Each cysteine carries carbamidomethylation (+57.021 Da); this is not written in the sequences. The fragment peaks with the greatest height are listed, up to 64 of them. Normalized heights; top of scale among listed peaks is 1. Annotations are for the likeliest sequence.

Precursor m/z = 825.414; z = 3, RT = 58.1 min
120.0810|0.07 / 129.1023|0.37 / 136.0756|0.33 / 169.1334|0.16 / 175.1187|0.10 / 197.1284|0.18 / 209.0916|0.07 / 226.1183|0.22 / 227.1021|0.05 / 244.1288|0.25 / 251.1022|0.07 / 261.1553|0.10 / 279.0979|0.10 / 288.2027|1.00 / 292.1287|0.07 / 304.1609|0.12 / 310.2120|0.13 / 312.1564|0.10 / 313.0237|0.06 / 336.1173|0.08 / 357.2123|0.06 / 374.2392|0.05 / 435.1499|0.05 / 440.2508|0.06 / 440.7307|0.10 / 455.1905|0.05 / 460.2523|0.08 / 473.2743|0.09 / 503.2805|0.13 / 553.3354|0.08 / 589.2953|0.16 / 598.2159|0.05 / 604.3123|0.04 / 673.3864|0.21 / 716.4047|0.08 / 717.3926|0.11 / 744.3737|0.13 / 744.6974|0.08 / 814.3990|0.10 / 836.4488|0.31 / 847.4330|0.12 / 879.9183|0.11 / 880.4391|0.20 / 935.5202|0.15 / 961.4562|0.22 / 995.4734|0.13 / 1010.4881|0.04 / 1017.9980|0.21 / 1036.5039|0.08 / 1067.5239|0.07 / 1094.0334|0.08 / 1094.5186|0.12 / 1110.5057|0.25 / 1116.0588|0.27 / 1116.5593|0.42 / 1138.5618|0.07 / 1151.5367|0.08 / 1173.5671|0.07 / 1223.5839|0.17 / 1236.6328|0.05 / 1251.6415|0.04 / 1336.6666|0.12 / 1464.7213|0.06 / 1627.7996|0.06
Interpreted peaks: 136.08 -> imm Y | 169.13 -> int PV-CO | 175.12 -> y1 | 197.13 -> int PV | 226.12 -> b2-H2O | 227.10 -> b2-NH3 | 244.13 -> b2 | 251.10 -> int DY-CO | 279.10 -> int DY | 288.20 -> y2 | 292.13 -> int YQ | 310.21 -> int PVL | 312.16 -> int DPV | 440.25 -> b4 | 440.73 -> y7++ | 460.25 -> y4 | 473.27 -> int PVLY | 553.34 -> b5 | 589.30 -> y5 | 604.31 -> int PVLYM | 716.40 -> b6 | 717.39 -> y6 | 744.37 -> y18+++ | 814.40 -> y13++ | 847.43 -> b7 | 879.92 -> y14++ | 880.44 -> y7 | 961.46 -> y15++ | 995.47 -> y8 | 1010.49 -> b8 | 1018.00 -> y16++ | 1036.50 -> b17++ | 1067.52 -> y17++ | 1094.03 -> b18++ | 1110.51 -> y9 | 1116.06 -> y18++ | 1116.56 -> y18++ M+1 | 1138.56 -> b9 | 1173.57 -> y19++ | 1223.58 -> y10 | 1251.64 -> b10 | 1336.67 -> y11 | 1464.72 -> y12 | 1627.80 -> y13
What it could be:
  KDPVLYMYQLLDDYKEGDLR (99%)
Modifications: none
Calculated mass: 2473.2199 Da
Explained intensity: 74%

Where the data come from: Sampled organism(s): Homo sapiens. Fragmentation type: HCD.